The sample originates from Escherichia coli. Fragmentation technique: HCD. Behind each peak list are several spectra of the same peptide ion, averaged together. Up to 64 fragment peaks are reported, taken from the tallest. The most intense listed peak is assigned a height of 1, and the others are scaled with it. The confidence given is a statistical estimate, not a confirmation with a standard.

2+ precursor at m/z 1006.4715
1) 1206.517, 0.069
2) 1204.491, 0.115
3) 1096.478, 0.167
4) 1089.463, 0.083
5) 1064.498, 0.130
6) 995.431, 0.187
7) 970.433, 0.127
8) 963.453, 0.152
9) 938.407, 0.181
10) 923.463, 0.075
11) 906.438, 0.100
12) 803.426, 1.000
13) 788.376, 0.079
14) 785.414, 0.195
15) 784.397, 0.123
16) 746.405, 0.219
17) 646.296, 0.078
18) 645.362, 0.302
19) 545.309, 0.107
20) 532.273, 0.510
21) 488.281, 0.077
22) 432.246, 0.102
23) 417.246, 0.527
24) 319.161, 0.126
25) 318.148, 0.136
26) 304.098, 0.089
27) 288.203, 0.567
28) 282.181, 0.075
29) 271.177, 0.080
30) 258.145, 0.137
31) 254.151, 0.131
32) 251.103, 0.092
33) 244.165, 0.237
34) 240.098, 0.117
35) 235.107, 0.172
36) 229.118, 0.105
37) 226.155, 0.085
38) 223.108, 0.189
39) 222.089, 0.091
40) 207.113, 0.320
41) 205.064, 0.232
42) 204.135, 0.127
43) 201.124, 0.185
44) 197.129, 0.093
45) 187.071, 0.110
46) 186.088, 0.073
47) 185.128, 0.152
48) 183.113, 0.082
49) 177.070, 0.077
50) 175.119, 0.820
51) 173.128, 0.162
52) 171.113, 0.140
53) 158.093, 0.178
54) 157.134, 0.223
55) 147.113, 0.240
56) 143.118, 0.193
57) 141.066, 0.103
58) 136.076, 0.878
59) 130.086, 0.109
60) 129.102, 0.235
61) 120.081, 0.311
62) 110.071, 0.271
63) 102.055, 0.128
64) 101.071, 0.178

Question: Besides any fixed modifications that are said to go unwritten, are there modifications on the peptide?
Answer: Yes, it has carbamidomethylation on C6 and oxidation on M7.

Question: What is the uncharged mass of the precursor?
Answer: Subtract 1.00728 from the m/z and multiply the result by 2: 2010.928 Da.

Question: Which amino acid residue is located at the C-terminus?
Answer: Arginine, symbol R.

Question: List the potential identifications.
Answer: GGLRSC[+57.0215]M[+15.9949]GLTGCGTIDELR
Probability correct: 99%

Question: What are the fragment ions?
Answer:
ion	m/z
y_1+	175.12
y_2+	288.20
y_3+	417.25
y_4+	532.27
y_5+	645.36
y_6+	746.41
y_7+	803.43
y_8+	906.44
y_9+	963.45
y_10+	1064.50
y_1-NH3+	158.09
y_2-NH3+	271.18
y_7-H2O+	785.41
internal M[+15.9949]GL	318.15
immonium E	102.06